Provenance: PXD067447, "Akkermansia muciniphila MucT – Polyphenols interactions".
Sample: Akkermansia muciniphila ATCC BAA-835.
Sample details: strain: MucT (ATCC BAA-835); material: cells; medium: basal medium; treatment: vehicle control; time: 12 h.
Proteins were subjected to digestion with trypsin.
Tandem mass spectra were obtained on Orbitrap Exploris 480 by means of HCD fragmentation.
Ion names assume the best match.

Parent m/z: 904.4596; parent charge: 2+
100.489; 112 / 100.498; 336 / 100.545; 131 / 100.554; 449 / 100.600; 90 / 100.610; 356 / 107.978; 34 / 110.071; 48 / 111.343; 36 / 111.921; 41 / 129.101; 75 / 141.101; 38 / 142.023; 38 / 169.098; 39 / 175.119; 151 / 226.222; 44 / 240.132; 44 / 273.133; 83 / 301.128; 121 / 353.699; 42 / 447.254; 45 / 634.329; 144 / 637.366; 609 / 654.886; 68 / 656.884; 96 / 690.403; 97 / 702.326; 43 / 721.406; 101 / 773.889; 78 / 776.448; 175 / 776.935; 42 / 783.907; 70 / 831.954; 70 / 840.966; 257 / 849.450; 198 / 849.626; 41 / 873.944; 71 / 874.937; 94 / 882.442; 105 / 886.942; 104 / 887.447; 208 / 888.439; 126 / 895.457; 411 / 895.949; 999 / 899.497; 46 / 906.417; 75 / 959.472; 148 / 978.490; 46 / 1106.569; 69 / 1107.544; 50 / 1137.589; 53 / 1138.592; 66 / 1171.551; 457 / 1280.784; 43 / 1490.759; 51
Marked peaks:
ion	m/z
y1 +R	175.119
y5	637.366
y7 +PD	849.450
y8 +E	978.490
y9 +K	1106.569
b2 +HY	301.128
b6	702.326
b8 +KE	959.472
b10 +PD	1171.551
b13++ +YLV	773.889
y13-NH3	1490.759
a2	273.133
parent-H2O++	895.457
parent-NH3++	895.949
immonium H	110.071
Proposed peptide: HYSGTRKEPDYLVSR
ID confidence: near certain
Modifications: none | Calculated monoisotopic mass: 1806.9013 Da | Bond coverage: 7 of 14 | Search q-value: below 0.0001 | Species: Akkermansia muciniphila | Precursor neutral mass: 1806.905 Da | Residues the ladder does not order: H1-Y2, S3-R6, P9-D10, Y11-V13